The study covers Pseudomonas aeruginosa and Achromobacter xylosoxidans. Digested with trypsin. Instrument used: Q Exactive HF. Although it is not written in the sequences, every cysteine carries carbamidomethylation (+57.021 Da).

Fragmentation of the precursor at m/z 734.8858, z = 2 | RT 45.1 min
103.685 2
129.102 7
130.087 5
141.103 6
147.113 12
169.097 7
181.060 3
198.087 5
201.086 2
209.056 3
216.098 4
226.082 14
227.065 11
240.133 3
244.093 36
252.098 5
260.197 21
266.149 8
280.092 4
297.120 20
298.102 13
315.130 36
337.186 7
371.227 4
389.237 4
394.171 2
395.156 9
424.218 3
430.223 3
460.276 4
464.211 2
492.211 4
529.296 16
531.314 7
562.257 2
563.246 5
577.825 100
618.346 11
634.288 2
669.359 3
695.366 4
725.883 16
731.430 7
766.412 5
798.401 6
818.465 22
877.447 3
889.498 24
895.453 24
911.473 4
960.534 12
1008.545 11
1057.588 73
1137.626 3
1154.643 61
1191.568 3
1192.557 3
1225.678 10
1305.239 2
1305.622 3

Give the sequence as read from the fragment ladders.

Precursor at m/z 734.8858 and 2+, hence neutral mass 1467.757 Da.

y series, C-terminal residue first, counted from water plus a proton (19.018):
y1 147.113: +128.095 = K
y2 260.197: +113.084 = L/I
y3 389.237: +129.040 = E
y4 460.276: +71.039 = A
y5 531.314: +71.038 = A
y6 618.346: +87.032 = S
y7 731.430: +113.084 = L/I
y8 818.465: +87.035 = S
y9 889.498: +71.033 = A
y10 960.534: +71.036 = A
y11 1057.588: +97.054 = P
y12 1154.643: +97.055 = P
y13 1225.678: +71.035 = A
The gap from the last y ion to the whole peptide (MH+) is 243.09, which corresponds to a gap that may be D + Q, or E + N, or G + W (this step gives no order)

b series, read from the N-terminus, starting from a proton (1.007):
b2 244.093: +243.086 = a gap that may be D + Q, or E + N, or G + W (this step gives no order)
b3 315.130: +71.037 = A

Partial sequence: <243.086>APPAASLSAAELK. L stands for leucine or isoleucine, which have the same mass.

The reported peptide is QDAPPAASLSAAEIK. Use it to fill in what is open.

- QD: calculated 243.086, observed 243.086
Whole peptide: calculated 1467.757 Da, measured 1467.757.

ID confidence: 0.99
Peak labels:
- 129.102: y1-H2O
- 130.087: y1-NH3
- 141.103: internal AP-CO
- 147.113: y1
- 169.097: internal AP
- 201.086: internal AE
- 216.098: a2
- 226.082: b2-H2O
- 227.065: b2-NH3
- 240.133: internal PAA
- 244.093: b2
- 260.197: y2
- 266.149: internal APP
- 297.120: b3-H2O
- 298.102: b3-NH3
- 315.130: b3
- 337.186: internal APPA
- 371.227: y3-H2O
- 389.237: y3
- 394.171: b4-H2O
- 395.156: b4-NH3
- 424.218: internal PPAAS
- 460.276: y4
- 492.211: b5-NH3
- 529.296: y11++
- 531.314: y5
- 562.257: b6-H2O
- 563.246: b6-NH3
- 577.825: y12++
- 618.346: y6
- 634.288: b7-NH3
- 725.883: p-H2O++
- 731.430: y7
- 818.465: y8
- 889.498: y9
- 960.534: y10
- 1057.588: y11
- 1154.643: y12
- 1191.568: b13-H2O
- 1192.557: b13-NH3
- 1225.678: y13
- 1305.622: b14-NH3